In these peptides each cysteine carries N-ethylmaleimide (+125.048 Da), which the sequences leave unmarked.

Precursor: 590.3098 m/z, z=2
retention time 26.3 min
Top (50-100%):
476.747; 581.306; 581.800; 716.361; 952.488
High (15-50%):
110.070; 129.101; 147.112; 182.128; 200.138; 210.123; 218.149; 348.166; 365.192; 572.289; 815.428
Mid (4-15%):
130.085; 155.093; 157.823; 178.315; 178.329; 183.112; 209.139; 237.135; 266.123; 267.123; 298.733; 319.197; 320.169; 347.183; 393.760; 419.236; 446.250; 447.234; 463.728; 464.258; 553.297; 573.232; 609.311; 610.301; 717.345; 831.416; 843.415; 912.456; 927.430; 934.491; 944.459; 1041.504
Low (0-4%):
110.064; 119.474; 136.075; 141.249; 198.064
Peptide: QVHVYYATAK
Match probability: 99%
Molecular formula: C55H82N14O15
Calculated mass: 1178.6084 Da
Matched intensity: 80%
Bonds covered: 7 of 9
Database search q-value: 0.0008
Measured neutral mass: 1178.605 Da
Residues the ladder does not order: Q1-V2, Y6-A7
Peak assignments: 581.800 prec-NH3^2, 581.306 prec-H2O^2, 476.747 y8^2, 952.488 y8, 716.361 y6, 348.166 b3-NH3, 110.070 imm(H), 815.428 y7, 129.101 y1-H2O, 147.112 y1, 200.138 a2, 210.123 b2-H2O, 218.149 y2, 365.192 b3, 447.234 b4-NH3, 553.297 y5, 130.085 y1-NH3, 237.135 VH internal, 347.183 b3-H2O, 319.197 y3, 944.459 b8-H2O, 610.301 b5-NH3, 209.139 VH-CO internal, 446.250 b4-H2O, 464.258 b4, 843.415 b7-H2O, 609.311 b5-H2O, 136.075 imm(Y)

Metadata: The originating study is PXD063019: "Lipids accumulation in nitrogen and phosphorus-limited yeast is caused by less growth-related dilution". Species in the dataset: Yarrowia lipolytica and Rhodotorula toruloides. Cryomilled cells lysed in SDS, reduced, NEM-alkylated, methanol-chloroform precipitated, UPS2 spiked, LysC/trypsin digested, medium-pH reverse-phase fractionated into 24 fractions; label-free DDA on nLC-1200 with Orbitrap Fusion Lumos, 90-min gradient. The sample: strain: IFO0880; material: cells; method: label-free data-dependent acquisition, Orbitrap Fusion Lumos. The digesting enzyme was trypsin. MS2 fragmentation method: HCD.